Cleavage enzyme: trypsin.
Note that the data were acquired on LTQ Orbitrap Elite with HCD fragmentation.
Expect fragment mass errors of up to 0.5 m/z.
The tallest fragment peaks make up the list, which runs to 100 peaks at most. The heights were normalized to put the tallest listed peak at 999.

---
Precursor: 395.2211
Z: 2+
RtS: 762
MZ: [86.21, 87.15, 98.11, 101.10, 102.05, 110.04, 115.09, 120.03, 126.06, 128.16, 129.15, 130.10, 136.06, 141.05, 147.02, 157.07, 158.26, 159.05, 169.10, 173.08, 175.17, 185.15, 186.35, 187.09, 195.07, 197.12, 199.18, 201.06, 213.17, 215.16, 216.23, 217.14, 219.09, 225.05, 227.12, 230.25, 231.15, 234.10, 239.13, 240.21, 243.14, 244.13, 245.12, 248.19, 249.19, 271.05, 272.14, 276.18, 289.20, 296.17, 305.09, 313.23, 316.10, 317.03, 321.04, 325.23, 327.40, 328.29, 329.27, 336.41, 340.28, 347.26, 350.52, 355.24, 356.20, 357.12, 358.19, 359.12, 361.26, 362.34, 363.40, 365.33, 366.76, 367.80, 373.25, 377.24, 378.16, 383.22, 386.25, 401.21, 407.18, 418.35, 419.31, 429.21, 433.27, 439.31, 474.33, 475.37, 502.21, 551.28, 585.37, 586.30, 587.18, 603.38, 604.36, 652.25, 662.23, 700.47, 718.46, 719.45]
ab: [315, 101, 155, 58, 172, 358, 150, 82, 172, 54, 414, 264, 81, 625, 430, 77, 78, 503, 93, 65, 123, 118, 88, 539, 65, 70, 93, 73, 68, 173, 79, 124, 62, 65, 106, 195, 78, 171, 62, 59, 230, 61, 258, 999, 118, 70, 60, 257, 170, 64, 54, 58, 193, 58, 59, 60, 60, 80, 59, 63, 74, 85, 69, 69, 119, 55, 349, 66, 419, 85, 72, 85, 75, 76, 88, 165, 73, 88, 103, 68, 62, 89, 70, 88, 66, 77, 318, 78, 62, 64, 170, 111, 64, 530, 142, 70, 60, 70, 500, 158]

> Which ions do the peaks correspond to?
- 248.19: y2+
- 187.09: b2+
- 603.38: y5+
- 159.05: a2+
- 718.46: y6+
- 147.02: y1+
- 361.26: y3+
- 129.15: y1-H2O+
- 474.33: y4+
- 86.21: immonium L/I
- 316.10: b3+
- 585.37: y5-H2O+
- 719.45: y6+ M+1
- 604.36: y5+ M+1
- 386.25: precursor-H2O++
- 169.10: b2-H2O+
- 429.21: b4+
- 362.34: y3+ M+1
- 475.37: y4+ M+1
- 700.47: y6-H2O+

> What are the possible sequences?
ADELITK
Match confidence: 0.99

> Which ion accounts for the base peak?
The peak at m/z 248.19 is y2+: the last 2 residues (TK), charge 1+.

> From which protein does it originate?
Peptidase S1 and S6 chymotrypsin/Hap (Ccel_1890, B8I395, Ruminiclostridium cellulolyticum), residues 415 to 421.

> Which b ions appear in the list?
b2, b3 and b4.

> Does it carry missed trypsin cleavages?
Missed cleavages: none.